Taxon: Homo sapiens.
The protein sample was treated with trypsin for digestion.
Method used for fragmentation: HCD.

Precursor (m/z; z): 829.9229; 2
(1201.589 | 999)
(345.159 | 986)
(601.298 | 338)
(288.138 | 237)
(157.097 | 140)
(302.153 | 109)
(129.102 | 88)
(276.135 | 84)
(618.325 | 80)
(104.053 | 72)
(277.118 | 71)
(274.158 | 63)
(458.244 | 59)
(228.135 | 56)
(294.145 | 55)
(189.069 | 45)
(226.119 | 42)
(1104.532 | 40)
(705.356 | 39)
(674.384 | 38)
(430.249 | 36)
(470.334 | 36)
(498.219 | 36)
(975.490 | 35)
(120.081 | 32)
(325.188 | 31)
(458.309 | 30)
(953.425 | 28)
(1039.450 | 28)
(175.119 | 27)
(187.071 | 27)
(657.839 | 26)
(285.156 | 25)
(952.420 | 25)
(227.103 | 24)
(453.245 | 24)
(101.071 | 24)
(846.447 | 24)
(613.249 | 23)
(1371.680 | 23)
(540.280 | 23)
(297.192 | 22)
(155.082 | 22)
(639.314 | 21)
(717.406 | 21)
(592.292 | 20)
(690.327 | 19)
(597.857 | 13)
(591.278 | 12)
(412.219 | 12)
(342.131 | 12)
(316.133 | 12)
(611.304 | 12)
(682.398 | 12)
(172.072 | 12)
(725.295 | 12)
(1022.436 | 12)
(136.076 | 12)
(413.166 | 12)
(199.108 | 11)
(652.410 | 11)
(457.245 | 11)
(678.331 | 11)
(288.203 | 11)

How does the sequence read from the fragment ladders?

From precursor m/z 829.9229 and charge 2+, the neutral mass comes to 1657.831 Da.

y ions read from the C-terminal end; the starting point is water plus a proton (19.018):
y1 175.119: +156.101 = R
y2 288.203: +113.084 = L/I
y4 458.309: +170.106 = perhaps A + V, or G + L/I (order unknown)
y6 717.406: +259.097 = perhaps C(+57.02) + V, or M + Q (order unknown)
y7 846.447: +129.041 = E
y8 975.490: +129.043 = E
y9 1104.532: +129.042 = E
y10 1201.589: +97.057 = P
Spacing between the final y ion and MH+: 457.25 = a gap that this step does not resolve

b series read N-terminus first; origin at a proton (1.007):
b ion 157.097: +156.090 = perhaps R, or G + V (order unknown)
b ion 288.138: +131.041 = M
b ion 345.159: +57.021 = G
b ion 458.244: +113.085 = L/I

From these steps alone: [156.090]MGLPEEE[259.097][170.106]LR. Read L as L or I.

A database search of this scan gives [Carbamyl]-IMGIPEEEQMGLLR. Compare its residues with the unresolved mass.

156.090 Da is [Carbamyl]-I, whose residues add up to 156.090.
259.097 Da is QM, whose residues add up to 259.099.
170.106 Da is GL, whose residues add up to 170.106.
The peptide's calculated mass is 1657.817 Da.

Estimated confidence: 90%
Peak labels: 101.071 is imm Q, 104.053 is imm M, 129.102 is a1+, 157.097 is b1+, 175.119 is y1+, 189.069 is int(MG), 199.108 is int(PE-CO), 227.103 is int(PE), 288.138 is b2+, 288.203 is y2+, 302.153 is int(MGI), 345.159 is b3+, 430.249 is a4+, 458.244 is b4+, 458.309 is y4+, 592.292 is y10-H2O++, 601.298 is y10++, 613.249 is int(PEEEQ), 657.839 is y11++, 717.406 is y6+, 846.447 is y7+, 975.490 is y8+, 1104.532 is y9+, 1201.589 is y10+